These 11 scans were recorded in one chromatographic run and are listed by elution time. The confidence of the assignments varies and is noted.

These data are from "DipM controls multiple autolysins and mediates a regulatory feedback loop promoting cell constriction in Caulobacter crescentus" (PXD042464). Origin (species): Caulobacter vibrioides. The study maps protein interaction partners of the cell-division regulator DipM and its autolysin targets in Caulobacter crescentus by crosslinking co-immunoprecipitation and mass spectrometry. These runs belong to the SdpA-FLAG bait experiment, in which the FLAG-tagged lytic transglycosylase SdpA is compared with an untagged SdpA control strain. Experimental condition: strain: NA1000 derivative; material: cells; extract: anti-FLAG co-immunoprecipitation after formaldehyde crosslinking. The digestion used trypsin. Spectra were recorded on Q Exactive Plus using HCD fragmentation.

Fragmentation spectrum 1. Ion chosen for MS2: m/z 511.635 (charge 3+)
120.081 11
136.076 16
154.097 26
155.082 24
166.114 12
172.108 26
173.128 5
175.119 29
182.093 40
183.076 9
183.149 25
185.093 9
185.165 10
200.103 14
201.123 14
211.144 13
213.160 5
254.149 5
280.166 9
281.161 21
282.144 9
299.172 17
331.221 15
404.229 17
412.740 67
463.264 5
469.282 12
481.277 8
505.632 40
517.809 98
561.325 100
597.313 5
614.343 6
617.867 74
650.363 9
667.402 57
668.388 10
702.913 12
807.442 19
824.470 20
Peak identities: y10^2 561.325, y9^2 517.809, y11^2 617.867, y7^2 412.740, y12^2 667.402, b2-H2O 182.093, p-H2O^3 505.632, y1 175.119, a2 172.108, int(PL-CO) 183.149, int(GP) 155.082, b3-H2O 281.161, y7 824.470, y7-NH3 807.442, y7-NH3^2 404.229, b3 299.172, y2 331.221, b2 200.103, int(LS) 201.123, int(PL) 211.144, y2^2 166.114, y8^2 469.282, int(VL-CO) 185.165, int(SP) 185.093, int(PLGPER) 650.363, b3-NH3 282.144, b2-NH3 183.076, b5-H2O 481.277, y5 614.343, y5-NH3 597.313, int(LS-CO) 173.128, int(VL) 213.160
Plausible peptides: {"QAVLSPLPLGPERR": "99%"}
Elemental formula: C68H117N21O19
Calculated monoisotopic mass: 1531.8835 Da
Bonds covered: 9 of 13
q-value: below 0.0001
Order taken from the database: Q1-A2, P8-L9, G10-E12

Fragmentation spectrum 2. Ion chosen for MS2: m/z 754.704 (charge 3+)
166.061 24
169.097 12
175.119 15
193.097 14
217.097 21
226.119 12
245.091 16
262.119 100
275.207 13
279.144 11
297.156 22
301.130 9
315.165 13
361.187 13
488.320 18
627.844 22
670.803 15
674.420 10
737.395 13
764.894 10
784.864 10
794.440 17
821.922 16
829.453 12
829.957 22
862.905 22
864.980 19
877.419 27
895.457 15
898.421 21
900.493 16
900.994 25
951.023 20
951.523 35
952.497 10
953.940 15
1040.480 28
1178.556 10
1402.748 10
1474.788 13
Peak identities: y9 1040.480, y8 877.419, y15^2 862.905, int(PAQ) 297.156, y16^2 898.421, y4 488.320, y17-NH3^2 953.940, y11^2 670.803, y1 175.119, int(GPA) 226.119, y13^2 784.864
Plausible peptides: {"IGPAQAGVIDYHYGC[+57.0215]GDSLIR": "90%"}
Elemental formula: C99H152N28O31S
Calculated monoisotopic mass: 2261.0899 Da
Bonds covered: 8 of 20
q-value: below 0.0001
Order taken from the database: I1-Q5, G7-V8, I9-D10, Y11-H12, G14-D17, S18-I20

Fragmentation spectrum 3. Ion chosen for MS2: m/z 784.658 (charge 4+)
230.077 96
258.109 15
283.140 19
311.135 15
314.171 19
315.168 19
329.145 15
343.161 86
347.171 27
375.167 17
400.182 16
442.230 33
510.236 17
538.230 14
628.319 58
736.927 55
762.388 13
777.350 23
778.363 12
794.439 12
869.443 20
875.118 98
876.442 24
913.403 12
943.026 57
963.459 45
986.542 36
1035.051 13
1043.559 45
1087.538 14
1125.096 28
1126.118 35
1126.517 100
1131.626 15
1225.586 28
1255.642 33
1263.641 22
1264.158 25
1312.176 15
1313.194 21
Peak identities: y23^3 875.118, y16^2 943.026, y12^2 736.927, y18^2 1043.559, y17^2 986.542, b5 442.230, y19^2 1125.096, y22^2 1263.641, int(GAPG) 283.140, b3 314.171, int(PGGY) 375.167, int(EAG) 258.109, y23^2 1312.176, int(EAGA) 329.145, y9 1131.626, int(PGGYY) 538.230, y18-NH3^2 1035.051, y13^2 794.439
Plausible peptides: {"AIEAGAPGGYYNSPSLDGKRPGIYWINLR": "90%"}
Elemental formula: C143H215N39O41
Calculated monoisotopic mass: 3134.5938 Da
Bonds covered: 11 of 28
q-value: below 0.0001
Order taken from the database: A1-E3, A4-G5, G8-Y10, P14-L16, G18-R20, P21-R29
Another precursor seems to contribute: DNLVYSVDEMVQR/2 at m/z 784.37, with b2 230.077, b3 343.161, y8 963.459, y9 1126.517, y10 1225.586

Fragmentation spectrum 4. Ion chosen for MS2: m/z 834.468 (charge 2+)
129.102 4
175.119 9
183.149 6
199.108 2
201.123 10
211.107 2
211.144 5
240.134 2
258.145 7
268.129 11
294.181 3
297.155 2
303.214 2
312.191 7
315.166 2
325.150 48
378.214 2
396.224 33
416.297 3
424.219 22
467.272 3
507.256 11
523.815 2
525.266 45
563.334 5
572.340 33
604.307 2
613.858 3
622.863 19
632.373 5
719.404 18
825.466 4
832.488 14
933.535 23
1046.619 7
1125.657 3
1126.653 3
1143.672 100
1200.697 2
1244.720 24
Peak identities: y10 1143.672, y10^2 572.340, y1 175.119, y9 1046.619, y10-H2O^2 563.334, p-H2O^2 825.466, y10-NH3 1126.653, y10-H2O 1125.657, y9^2 523.815
Plausible peptides: {"SPSRPPQTKLSTGRR": "60%", "other": "40%"}

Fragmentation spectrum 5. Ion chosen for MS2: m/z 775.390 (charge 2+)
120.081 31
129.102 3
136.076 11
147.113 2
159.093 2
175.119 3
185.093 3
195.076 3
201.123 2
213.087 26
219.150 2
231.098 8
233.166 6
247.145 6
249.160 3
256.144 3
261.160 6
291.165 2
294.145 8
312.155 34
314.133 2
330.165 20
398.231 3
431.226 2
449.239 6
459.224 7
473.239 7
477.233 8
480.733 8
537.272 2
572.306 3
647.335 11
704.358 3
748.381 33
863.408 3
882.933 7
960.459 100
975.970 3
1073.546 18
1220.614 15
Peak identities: y8 960.459, b3-H2O 312.155, y6 748.381, imm(F) 120.081, b2-H2O 213.087, b3 330.165, y9 1073.546, y10 1220.614, y5 647.335, b4 477.233, b2 231.098, y8^2 480.733, b4-H2O 459.224, int(FLPD) 473.239, int(FL) 261.160, int(FL-CO) 233.166, int(VF) 247.145, a4 449.239, y1 175.119, b5-H2O 572.306, y7 863.408, int(TV) 201.123, int(VF-CO) 219.150, int(PDT) 314.133, y9^2 537.272
Plausible peptides: {"ETVFLPDTPFPMR": "99%"}
Elemental formula: C72H108N16O20S
Calculated monoisotopic mass: 1548.7647 Da
Bonds covered: 8 of 12
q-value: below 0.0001
Order taken from the database: E1-T2, P9-M12

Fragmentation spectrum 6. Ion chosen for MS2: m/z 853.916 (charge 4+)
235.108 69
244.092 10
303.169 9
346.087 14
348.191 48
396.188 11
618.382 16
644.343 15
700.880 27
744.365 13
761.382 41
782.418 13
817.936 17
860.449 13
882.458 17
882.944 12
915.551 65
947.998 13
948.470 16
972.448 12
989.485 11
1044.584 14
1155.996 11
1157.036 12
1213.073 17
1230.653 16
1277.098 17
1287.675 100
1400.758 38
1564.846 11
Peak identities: y12 1287.675, b2 235.108, y8 915.551, b3 348.191, b7 761.382, y13 1400.758, y13^2 700.880, y16^2 882.458, y23^2 1277.098, y15^2 817.936, y11 1230.653, y5 618.382, y12^2 644.343, int(DDD) 346.087, y9 1044.584, b7-NH3 744.365, b8 860.449, y14^2 782.418, b9 989.485, int(EN) 244.092
Plausible peptides: {"AYLVENAVELDDDAMEAYLGGEEPSIETIKK": "90%"}
Elemental formula: C149H234N34O55S
Calculated monoisotopic mass: 3411.6279 Da
Bonds covered: 14 of 30
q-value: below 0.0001
Order taken from the database: A1-Y2, V4-A7, L10-M15, G21-E22, P24-I26, E27-K31

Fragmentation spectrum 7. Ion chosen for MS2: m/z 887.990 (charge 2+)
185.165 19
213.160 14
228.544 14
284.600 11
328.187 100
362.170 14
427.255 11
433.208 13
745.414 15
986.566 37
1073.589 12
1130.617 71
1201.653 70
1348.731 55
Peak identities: b3 328.187, y12 1130.617, y13 1201.653, y14 1348.731, y10 986.566, a2 185.165, y7 745.414, int(DVF) 362.170, b2 213.160, int(DVFA) 433.208, y11 1073.589, b4 427.255
Plausible peptides: {"VIDVFAGSGALGLEALSR": "90%"}
Elemental formula: C79H131N21O25
Calculated monoisotopic mass: 1773.9625 Da
Bonds covered: 8 of 17
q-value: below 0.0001
Order taken from the database: V1-I2, G9-L11, G12-R18

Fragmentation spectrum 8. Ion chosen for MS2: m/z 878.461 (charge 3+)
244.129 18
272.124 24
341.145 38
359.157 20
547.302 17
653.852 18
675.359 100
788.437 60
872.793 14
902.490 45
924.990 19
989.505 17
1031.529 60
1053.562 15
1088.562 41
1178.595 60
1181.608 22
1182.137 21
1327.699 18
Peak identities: y6 675.359, y10 1178.595, y9 1031.529, y7 788.437, y8 902.490, y19^2 1088.562, b4-H2O 341.145, b3 272.124, y21^2 1181.608, b4 359.157, a3 244.129, y11^2 653.852, b13 1327.699, y4 547.302, p-NH3^3 872.793
Plausible peptides: {"DGVSVAKEIELADKFENLGAQMIR": "90%"}
Elemental formula: C114H189N31O38S
Calculated monoisotopic mass: 2632.3531 Da
Bonds covered: 10 of 23
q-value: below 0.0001
Order taken from the database: D1-V3, A6-D13, G19-A20, Q21-R24

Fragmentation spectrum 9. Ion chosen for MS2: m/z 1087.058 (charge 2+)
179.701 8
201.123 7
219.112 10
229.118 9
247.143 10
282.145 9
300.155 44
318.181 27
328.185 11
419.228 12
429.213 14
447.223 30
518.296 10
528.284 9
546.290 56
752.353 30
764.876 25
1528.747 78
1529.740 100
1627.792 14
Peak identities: y15 M+1 1529.740, y15 1528.747, b5 546.290, b3 300.155, b4 447.223, int(VAF) 318.181, y15^2 764.876, y16 1627.792, b4-H2O 429.213, a4 419.228, y5-NH3 518.296, int(FV) 247.143, int(AF) 219.112, b5-H2O 528.284, b3-H2O 282.145, b2 229.118, a2 201.123
Plausible peptides: {"EVAFVVPTGNFGDAYAAFVAK": "90%"}
Elemental formula: C103H149N23O29
Calculated monoisotopic mass: 2172.0892 Da
Bonds covered: 5 of 20
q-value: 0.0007
Order taken from the database: E1-V2, P7-K21

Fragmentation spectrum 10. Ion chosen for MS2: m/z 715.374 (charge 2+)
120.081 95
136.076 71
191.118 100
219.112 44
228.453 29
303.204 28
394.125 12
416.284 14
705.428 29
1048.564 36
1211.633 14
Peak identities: a2 191.118, imm(F) 120.081, imm(Y) 136.076, b2 219.112, y10 1048.564, y7 705.428, y3 303.204, y4 416.284, y11 1211.633, int(YDD) 394.125
Plausible peptides: {"AFYDDLFAAIGVK": "90%"}
Elemental formula: C69H100N14O19
Calculated monoisotopic mass: 1428.7289 Da
Bonds covered: 5 of 12
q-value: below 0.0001
Order taken from the database: A1-F2, D4-L6, F7-A9, G11-K13

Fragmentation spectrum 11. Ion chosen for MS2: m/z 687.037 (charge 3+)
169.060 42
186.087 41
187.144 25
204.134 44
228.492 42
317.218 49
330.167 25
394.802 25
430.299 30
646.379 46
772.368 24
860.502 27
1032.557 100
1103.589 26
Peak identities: y10 1032.557, y3 317.218, y6 646.379, y2 204.134, b2-NH3 169.060, b2 186.087, y4 430.299, y8 860.502, y11 1103.589, int(TID) 330.167
Plausible peptides: {"GQSTIDVALAAGDTITDLLGK": "90%"}
Elemental formula: C88H151N23O33
Calculated monoisotopic mass: 2058.0845 Da
Bonds covered: 8 of 20
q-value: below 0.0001
Order taken from the database: G1-Q2, S3-A10, G12-D13, T14-I15, T16-D17, G20-K21